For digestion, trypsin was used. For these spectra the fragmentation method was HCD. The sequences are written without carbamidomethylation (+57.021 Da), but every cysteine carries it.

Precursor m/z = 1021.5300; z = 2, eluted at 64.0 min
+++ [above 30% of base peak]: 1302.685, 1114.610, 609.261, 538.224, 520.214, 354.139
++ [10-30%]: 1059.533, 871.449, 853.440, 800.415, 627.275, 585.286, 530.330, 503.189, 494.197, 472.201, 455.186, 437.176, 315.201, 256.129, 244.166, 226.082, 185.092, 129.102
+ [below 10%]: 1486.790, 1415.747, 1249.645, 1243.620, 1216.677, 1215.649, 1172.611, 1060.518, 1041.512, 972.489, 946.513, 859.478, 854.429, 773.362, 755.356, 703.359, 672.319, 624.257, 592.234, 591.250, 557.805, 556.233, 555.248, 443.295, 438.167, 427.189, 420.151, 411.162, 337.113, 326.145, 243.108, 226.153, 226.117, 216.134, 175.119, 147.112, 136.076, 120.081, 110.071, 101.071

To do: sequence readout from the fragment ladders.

Converting the precursor at m/z 1021.5300 (2+) to neutral mass gives 2041.045 Da.

Reading from the C-terminal end, the y series starts at water plus a proton (19.018):
y1 147.112: +128.094 = K
y2 244.166: +97.054 = P
y3 315.201: +71.035 = A
y4 443.295: +128.094 = K
y5 530.330: +87.035 = S
y? 859.478: +329.148 = an open gap
y? 946.513: +87.035 = S
y? 1114.610: +168.097 = a mass that would fit A + P
y? 1215.649: +101.039 = T
y? 1302.685: +87.036 = S
y? 1486.790: +184.105 = a mass that would fit A + L/I
Spacing between the final y ion and MH+: 555.26 = an open gap

b series, read from the N-terminus, starting from a proton (1.007):
b? 226.082: +225.075 = an open gap
b? 354.139: +128.057 = Q
b? 455.186: +101.047 = T
b? 556.233: +101.047 = T
b? 627.275: +71.042 = A

The complement of y 1302.685 lies 113.10 from b 627.275: L/I

Together the steps give [225.075]QTTALST[168.097]S[329.148]SKAPK, with each open stretch written as its mass. Mass does not tell L from I, so L stands for either.

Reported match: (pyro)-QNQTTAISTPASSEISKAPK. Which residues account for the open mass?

225.075: (pyro)-QN, 225.075 by calculation
168.097: PA, 168.090 by calculation
329.148: SEI, 329.159 by calculation
The whole peptide comes to 2041.033 Da, against 2041.045 measured.

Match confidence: 90%
Annotated peaks: immonium Q at 101.071, y(1)-H2O at 129.102, y(1) at 147.112, int SK at 216.134, b(2) at 226.082, y(2)-H2O at 226.153, int NQ at 243.108, y(2) at 244.166, int PAS at 256.129, y(3) at 315.201, a(3) at 326.145, b(3)-NH3 at 337.113, b(3) at 354.139, a(4) at 427.189, b(4)-H2O at 437.176, b(4)-NH3 at 438.167, y(4) at 443.295, b(4) at 455.186, int PASSE at 472.201, y(5) at 530.330, b(5)-H2O at 538.224, b(5) at 556.233, y(11)^2 at 557.805, int PASSEI at 585.286, b(6)-H2O at 609.261, b(6) at 627.275, y(8) at 859.478, y(9) at 946.513, y(11) at 1114.610, y(12) at 1215.649, y(13) at 1302.685, y(14) at 1415.747, y(15) at 1486.790